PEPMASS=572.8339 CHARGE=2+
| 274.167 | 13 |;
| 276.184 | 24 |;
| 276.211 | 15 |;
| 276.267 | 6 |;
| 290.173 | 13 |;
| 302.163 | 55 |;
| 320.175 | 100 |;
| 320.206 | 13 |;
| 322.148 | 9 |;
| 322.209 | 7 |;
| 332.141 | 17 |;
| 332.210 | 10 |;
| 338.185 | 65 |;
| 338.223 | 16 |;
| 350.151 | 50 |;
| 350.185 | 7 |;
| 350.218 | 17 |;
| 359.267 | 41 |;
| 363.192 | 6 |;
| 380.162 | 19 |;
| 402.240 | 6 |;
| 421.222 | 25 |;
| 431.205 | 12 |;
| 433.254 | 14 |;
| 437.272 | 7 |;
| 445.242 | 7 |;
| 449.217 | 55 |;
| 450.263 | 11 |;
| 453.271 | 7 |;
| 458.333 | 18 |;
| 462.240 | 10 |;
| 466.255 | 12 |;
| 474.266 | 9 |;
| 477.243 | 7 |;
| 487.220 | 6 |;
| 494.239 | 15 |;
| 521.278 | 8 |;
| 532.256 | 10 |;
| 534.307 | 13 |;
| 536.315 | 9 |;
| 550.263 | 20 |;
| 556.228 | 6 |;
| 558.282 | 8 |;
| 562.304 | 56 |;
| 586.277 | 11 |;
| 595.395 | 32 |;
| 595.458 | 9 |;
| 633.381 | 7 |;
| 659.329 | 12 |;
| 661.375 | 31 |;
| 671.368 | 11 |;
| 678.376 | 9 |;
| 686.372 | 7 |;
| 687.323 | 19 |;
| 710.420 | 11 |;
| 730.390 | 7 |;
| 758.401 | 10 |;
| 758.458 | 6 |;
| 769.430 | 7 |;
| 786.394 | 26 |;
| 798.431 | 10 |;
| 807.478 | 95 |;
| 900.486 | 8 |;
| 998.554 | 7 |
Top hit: LSHPDHVLVK 99%
Mods: none; Chemical formula: C52H85N15O14; Error: +11.5 ppm; Source protein: Coatomer subunit epsilon (LOC123427630, F2E4V3); Residues: 261-270; Observed mass: 1143.653 Da; Residues the ladder does not order: L1-H3, L8-V9
Ions assigned:
* 320.175 = b3-H2O
* 338.185 = b3
* 350.218 = int(HVL)
* 359.267 = y3
* 449.217 = int(PDHV)
* 458.333 = y4
* 532.256 = b5-H2O
* 550.263 = b5
* 562.304 = int(PDHVL)
* 595.395 = y5
* 659.329 = a6
* 687.323 = b6
* 710.420 = y6
* 758.401 = a7
* 786.394 = b7
* 807.478 = y7
* 998.554 = b9

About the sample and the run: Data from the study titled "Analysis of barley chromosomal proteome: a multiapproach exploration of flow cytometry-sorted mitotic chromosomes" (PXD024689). Taxonomy: Hordeum vulgare. The sample: strain: Morex. Protease: trypsin. The data come from maXis.